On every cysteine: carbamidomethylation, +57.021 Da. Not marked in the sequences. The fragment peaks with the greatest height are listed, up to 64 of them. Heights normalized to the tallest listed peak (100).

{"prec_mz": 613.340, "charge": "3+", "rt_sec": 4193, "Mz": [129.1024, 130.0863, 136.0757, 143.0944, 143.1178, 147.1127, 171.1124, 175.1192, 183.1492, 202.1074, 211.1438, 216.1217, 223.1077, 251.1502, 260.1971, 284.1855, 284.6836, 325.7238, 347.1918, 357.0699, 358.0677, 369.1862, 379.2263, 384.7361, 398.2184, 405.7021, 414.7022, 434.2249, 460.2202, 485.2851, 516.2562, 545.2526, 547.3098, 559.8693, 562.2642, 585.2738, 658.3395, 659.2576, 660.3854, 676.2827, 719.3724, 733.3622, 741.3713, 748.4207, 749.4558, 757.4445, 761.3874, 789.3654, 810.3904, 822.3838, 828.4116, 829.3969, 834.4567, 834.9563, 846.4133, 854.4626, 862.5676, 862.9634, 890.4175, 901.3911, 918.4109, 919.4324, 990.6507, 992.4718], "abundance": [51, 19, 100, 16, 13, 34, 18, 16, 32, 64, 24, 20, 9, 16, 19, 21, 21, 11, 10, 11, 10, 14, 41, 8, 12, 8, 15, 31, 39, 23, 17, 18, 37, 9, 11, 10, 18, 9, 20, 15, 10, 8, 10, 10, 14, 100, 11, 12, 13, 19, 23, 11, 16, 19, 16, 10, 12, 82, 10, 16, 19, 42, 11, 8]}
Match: LGGDDFDKKIVNYILK
Assignment confidence: 99%
Mods: none | Bonds covered: 8 of 15 | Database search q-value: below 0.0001 | Protein: Chaperone protein DnaK (dnaK, D1J774) | Location: 226-241 | Measured neutral mass: 1836.998 Da
Annotation: 129.1024: y1-18 | 130.0863: y1-17 | 136.0757: imm Y | 143.1178: a2 | 147.1127: y1 | 171.1124: b2 | 260.1971: y2 | 559.8693: y9^2+ | 733.3622: b13^2+ | 748.4207: y12^2+ | 749.4558: y6 | 834.4567: y14^2+ | 834.9563: y14^2+ isotope | 854.4626: y15-17^2+ | 862.9634: y15^2+
Probable co-eluting peptide: IHFM[+15.9949]LTSYAPIISAEK, 3+, precursor 612.99. Ions: 251.1502: b2 | 347.1918: y3 | 398.2184: b3 | 434.2249: y4 | 545.2526: b4 | 547.3098: y5 | 658.3395: b5 | 757.4445: y7 | 846.4133: b7

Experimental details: The sample was taken from Ectocarpus siliculosus. Recorded for this sample: strain: Ec32; material: histones from isolated nuclei; extract: acid-extracted histones, SDS-PAGE gel band, protease digest. The protease used was trypsin. The mass spectrometer used was Q Exactive HF-X, with HCD as the fragmentation method.